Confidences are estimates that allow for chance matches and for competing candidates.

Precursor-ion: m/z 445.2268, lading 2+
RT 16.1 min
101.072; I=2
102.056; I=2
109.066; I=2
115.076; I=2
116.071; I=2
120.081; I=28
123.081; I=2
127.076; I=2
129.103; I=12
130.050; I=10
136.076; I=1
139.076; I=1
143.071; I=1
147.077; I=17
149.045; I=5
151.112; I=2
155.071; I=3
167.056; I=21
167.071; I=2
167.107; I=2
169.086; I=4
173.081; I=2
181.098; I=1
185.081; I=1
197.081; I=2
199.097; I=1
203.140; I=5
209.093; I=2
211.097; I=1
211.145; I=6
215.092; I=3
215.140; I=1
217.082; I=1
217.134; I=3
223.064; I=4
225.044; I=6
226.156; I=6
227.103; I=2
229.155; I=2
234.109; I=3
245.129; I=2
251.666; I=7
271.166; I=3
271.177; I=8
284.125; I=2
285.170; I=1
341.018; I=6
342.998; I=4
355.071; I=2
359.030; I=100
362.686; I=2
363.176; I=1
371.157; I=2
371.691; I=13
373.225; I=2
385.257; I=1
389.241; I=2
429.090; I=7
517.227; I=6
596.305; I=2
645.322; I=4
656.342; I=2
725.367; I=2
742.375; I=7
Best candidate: FPKPEGSQ (high, 99%)
Mods: none
Calculated monoisotopic mass: 888.4341 Da
Explained intensity: 31%
Backbone bonds with an ion: 5 of 7
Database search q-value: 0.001
Source protein: Secretogranin-3 (Scg3, P47867)
Protein positions: 23-30
Residues the ladder does not order: P4-G6
Fragment ions:
y1 147.077
y2 234.109
y5 517.227
y6 645.322
y7 742.375
y7++ 371.691
b2 245.129
b3 373.225
b6 656.342
y1-NH3 130.050
y2-NH3 217.082
y7-H2O++ 362.686
y7-NH3++ 363.176
b7-H2O 725.367
a2 217.134
internal PEG 284.125
internal PEGS 371.157
internal PKPEGS 596.305
Q immonium 101.072
E immonium 102.056
F immonium 120.081

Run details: Organism: Mus musculus. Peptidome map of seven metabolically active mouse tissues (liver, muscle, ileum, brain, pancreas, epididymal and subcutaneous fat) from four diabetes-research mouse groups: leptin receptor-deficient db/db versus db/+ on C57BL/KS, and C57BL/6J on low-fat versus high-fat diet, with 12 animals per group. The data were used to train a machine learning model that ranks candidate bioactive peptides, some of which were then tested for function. The peptides went into the measurement without being digested by a protease. Fragmented by HCD.